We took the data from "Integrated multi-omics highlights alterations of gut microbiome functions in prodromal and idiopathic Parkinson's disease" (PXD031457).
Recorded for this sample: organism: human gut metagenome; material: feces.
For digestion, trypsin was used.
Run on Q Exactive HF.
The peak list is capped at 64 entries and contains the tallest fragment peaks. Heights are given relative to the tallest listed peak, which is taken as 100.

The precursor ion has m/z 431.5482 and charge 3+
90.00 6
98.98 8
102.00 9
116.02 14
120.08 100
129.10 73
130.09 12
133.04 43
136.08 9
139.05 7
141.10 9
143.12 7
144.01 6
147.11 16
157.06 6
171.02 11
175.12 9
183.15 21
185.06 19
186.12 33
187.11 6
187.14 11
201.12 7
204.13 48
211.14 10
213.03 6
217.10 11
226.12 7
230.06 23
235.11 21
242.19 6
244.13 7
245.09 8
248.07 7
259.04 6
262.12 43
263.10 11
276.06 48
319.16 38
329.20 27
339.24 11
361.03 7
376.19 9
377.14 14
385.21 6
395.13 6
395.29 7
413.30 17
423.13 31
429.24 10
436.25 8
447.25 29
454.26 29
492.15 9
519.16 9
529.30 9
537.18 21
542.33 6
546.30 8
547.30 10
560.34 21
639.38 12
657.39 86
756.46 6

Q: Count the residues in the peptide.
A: 11 residues in total.

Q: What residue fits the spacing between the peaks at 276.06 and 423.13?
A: The spacing of 147.07 matches phenylalanine (F), whose residue mass is 147.07.

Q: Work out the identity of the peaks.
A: y1 (147.11) | y2 (204.13) | y3 (319.16) | y4 (447.25) | y5 (560.34) | y6 (657.39) | y6++ (329.20) | y7 (756.46) | b2 (276.06) | b3 (423.13) | b4 (537.18) | y1-H2O (129.10) | y1-NH3 (130.09) | y2-H2O (186.12) | y2-NH3 (187.11) | y4-H2O (429.24) | y5-H2O (542.33) | y6-H2O (639.38) | b4-H2O (519.16) | a1 (133.04) | a2 (248.07) | int PL-CO (183.15) | int PL (211.14) | int DF-CO (235.11) | int LK (242.19) | int KD (244.13) | int FN (262.12) | int DF (263.10) | int PLK (339.24) | int DFN (377.14) | int PLKD (454.26) | imm. F (120.08)

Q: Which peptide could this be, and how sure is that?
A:
1. C(cam)DFNVPLKDGK (confident, 99%)

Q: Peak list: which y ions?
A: y1, y2, y3, y4, y5, y6 and y7.

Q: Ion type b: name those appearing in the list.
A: b2, b3 and b4.

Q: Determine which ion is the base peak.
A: The peak at m/z 120.08 is the ion imm. F, which here means the immonium ion of phenylalanine.